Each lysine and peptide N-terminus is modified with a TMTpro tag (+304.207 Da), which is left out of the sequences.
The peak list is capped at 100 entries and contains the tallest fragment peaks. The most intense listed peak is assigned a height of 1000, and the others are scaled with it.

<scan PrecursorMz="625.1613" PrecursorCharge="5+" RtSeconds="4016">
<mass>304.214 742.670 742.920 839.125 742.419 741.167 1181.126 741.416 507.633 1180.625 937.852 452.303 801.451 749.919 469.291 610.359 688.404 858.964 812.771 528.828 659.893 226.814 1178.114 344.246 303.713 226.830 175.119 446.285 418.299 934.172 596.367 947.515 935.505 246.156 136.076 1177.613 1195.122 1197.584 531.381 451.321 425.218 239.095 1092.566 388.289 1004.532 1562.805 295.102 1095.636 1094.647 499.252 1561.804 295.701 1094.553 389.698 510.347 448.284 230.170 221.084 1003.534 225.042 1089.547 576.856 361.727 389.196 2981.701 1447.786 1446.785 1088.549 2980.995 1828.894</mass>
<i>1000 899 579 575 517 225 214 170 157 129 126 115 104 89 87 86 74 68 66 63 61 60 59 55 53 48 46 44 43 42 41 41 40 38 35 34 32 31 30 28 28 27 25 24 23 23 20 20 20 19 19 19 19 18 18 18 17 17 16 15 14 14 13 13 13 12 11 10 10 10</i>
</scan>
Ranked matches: {"IIRPSANYVGPEDRPFVALDKR": "99%"}
Modifications: only the fixed ones | Chemical formula: C129[13C]14H231N35[15N]4O38 | Calculated monoisotopic mass: 3120.7693 Da | Precursor error: +0.3 ppm | Bond coverage: 13 of 21 | Stretches of unproven order: P4-N7, P11-E12, R14-P15, F16-L19
Ions assigned:
175.119 → y1
304.214 → y2++
361.727 → y3++
576.856 → y7++
469.291 → y9+++
507.633 → y10+++
418.299 → b1
531.381 → b2
344.246 → b3++
528.828 → b7++
610.359 → b8++
659.893 → b9++
688.404 → b10++
801.451 → b12++
858.964 → b13++
839.125 → b20+++
295.701 → y2-NH3++
136.076 → Y immonium

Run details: Protein digestion was performed with trypsin. The instrument was Orbitrap Fusion Lumos.